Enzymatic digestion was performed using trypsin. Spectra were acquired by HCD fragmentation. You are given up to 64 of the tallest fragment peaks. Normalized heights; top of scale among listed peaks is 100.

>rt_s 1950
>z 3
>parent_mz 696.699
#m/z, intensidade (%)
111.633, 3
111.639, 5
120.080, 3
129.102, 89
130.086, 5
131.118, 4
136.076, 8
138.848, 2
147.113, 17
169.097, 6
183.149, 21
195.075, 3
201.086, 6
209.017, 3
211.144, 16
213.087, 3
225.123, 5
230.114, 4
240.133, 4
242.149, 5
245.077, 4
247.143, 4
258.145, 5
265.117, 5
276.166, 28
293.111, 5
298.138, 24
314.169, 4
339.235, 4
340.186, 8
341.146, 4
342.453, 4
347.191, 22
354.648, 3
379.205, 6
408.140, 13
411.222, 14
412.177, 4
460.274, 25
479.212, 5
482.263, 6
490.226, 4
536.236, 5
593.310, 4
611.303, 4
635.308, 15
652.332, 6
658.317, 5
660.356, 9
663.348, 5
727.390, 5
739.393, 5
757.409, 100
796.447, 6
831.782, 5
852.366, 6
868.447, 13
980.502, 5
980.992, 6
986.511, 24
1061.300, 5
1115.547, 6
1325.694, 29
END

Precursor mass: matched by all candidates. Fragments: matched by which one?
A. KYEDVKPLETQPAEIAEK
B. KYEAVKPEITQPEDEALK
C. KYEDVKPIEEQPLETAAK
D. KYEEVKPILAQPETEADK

Option: A; peptide: KYEDVKPLETQPAEIAEK. Tally of matched b and y ions: 14 for A, 4 for B, 9 for C and 2 for D.

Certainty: 0.99
Matched peaks:
129.102 → y1-H2O
130.086 → y1-NH3
136.076 → imm. Y
147.113 → y1
169.097 → int PA
183.149 → int PL-CO
201.086 → int AE
211.144 → int PL
230.114 → int TQ
245.077 → int ED
258.145 → y2-H2O
265.117 → int YE-CO
293.111 → int YE
298.138 → int PAE
314.169 → int AEI
340.186 → int PLE
347.191 → y3
379.205 → y7++
408.140 → int YED
411.222 → int PAEI
460.274 → y4
482.263 → int PAEIA
536.236 → b4
593.310 → b10-H2O++
611.303 → int PAEIAE
635.308 → b5
660.356 → y6
663.348 → y12++
727.390 → y13++
739.393 → y7-H2O
757.409 → y7
868.447 → y8-NH3
980.502 → y17++
986.511 → y9
1115.547 → y10
1325.694 → y12